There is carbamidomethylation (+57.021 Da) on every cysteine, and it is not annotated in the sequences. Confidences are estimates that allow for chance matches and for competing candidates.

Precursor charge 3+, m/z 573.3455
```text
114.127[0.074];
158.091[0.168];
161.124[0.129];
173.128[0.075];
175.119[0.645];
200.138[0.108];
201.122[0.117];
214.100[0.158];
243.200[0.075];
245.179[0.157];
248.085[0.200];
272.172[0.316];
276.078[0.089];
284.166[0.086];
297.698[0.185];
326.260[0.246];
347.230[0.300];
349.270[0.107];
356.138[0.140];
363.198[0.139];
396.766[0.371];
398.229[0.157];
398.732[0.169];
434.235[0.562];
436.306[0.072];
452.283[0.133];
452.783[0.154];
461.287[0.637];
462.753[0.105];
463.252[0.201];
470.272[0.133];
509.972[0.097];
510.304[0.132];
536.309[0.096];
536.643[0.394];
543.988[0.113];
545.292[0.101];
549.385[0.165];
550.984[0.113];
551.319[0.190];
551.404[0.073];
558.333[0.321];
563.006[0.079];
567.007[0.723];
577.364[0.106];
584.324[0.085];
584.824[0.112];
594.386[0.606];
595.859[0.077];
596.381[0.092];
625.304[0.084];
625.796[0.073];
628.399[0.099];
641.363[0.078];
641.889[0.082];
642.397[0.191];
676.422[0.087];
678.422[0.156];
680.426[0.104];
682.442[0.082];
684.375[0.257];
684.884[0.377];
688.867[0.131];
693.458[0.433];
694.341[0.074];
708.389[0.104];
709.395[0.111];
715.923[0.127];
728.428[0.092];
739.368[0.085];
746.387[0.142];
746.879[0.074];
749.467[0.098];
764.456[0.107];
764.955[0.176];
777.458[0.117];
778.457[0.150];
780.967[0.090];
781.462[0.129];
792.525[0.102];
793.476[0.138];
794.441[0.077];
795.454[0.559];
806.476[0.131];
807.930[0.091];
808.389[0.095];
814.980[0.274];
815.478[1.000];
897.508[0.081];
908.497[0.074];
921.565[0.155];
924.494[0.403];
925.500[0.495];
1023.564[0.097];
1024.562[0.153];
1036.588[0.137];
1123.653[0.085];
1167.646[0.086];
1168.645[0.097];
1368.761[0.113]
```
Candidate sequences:
  (+32.06)-GTK(+32.06)SLMDEVVK(+32.06)ATSR [highly likely]
PTMs: a deuterated dimethyl label on the N-terminus, a deuterated dimethyl label on K3 and a deuterated dimethyl label on K11 | Theoretical neutral mass: 1717.0197 Da | Precursor error: -2.9 ppm | Cleavages seen: 12 of 14 | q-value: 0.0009 | Protein: Phosphoglycerate kinase 1 (Pgk1, P09411) | Protein positions: 351-365 | Order not fixed by the main ion series: S4-L5, T13-S14
Assignments: 158.091 [y1-NH3] | 175.119 [y1] | 297.698 [y5++] | 347.230 [y6++] | 363.198 [y3] | 396.766 [y7++] | 434.235 [y4] | 452.283 [y8-H2O++] | 461.287 [y8++] | 509.972 [y13+++] | 510.304 [y13+++ M+1] | 551.404 [b5] | 577.364 [y5-NH3] | 584.324 [y10++] | 584.824 [y10++ M+1] | 594.386 [y5] | 676.422 [y6-NH3] | 678.422 [b12++] | 682.442 [b6] | 684.375 [y12++] | 693.458 [y6] | 764.456 [y13++] | 764.955 [y13++ M+1] | 792.525 [y7] | 806.476 [y14-NH3++] | 814.980 [y14++] | 908.497 [b8-H2O] | 921.565 [y8] | 1036.588 [y9] | 1167.646 [y10] | 1168.645 [y10 M+1]

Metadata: Species sampled: Mus musculus. Recorded for this sample: strain: C57BL/6; material: primary cortical neurons (embryonic, 7 days in vitro); medium: neurobasal medium with B27; extract: N-terminal peptide enrichment (TAILS); fraction: fraction 2. Proteolytic enzyme: trypsin. Instrument: LTQ Orbitrap (fragmentation by HCD).